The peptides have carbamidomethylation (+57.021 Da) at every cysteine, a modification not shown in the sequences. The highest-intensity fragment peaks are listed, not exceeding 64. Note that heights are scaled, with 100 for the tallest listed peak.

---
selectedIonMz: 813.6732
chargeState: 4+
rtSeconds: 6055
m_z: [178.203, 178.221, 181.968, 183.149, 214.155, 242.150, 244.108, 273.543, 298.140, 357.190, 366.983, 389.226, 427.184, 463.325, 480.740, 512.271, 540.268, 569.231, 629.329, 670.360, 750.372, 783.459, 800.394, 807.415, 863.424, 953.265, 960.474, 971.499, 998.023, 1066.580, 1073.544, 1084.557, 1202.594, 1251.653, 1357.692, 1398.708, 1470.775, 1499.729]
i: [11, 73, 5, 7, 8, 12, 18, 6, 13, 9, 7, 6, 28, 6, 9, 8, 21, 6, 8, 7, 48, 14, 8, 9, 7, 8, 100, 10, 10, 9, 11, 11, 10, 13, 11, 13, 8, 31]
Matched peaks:
| m/z | ion |
|---|---|
| 629.329 | y5 |
| 863.424 | y7 |
| 960.474 | y8 |
| 480.740 | y8^2 |
| 1073.544 | y9 |
| 1202.594 | y10 |
| 1499.729 | y13 |
| 750.372 | y13^2 |
| 244.108 | b2 |
| 357.190 | b3 |
| 670.360 | b5 |
| 783.459 | b6 |
| 1251.653 | b12 |
| 1398.708 | b13 |
| 1470.775 | b27^2 |
| 1084.557 | precursor^3 |
| 214.155 | int(LQ-28) |
| 242.150 | int(LQ) |
| 298.140 | int(PAE) |
| 427.184 | int(PAEE) |
| 540.268 | int(PAEEI) |
Potential peptides:
1. GWLAK[GG]LGPDGAAFLQIPAEEIPAYMSVHR	90%
Modifications: a diglycine remnant of ubiquitin on K5 | Elemental formula: C149H227N39O41S | Precursor mass error: +1.2 ppm | Explained intensity: 67% | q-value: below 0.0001 | Protein match: TRPM8 channel-associated factor 1 (TCAF1, Q9Y4C2) | Order not fixed by the main ion series: G1-W2, A4-K5, G7-A12, L14-I16, P17-E19, A23-Y24, M25-V27, H28-R29

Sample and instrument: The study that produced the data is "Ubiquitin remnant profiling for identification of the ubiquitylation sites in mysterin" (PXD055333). The sample material stems from Homo sapiens. Conditions of this sample: strain: HEK293T; material: cells; genotype: mysterin RING finger mutant (H4014N) overexpression; extract: K-ε-GG ubiquitin remnant peptide enrichment. The protease used was trypsin. Mass spectrometer Orbitrap Fusion Lumos, fragmentation HCD.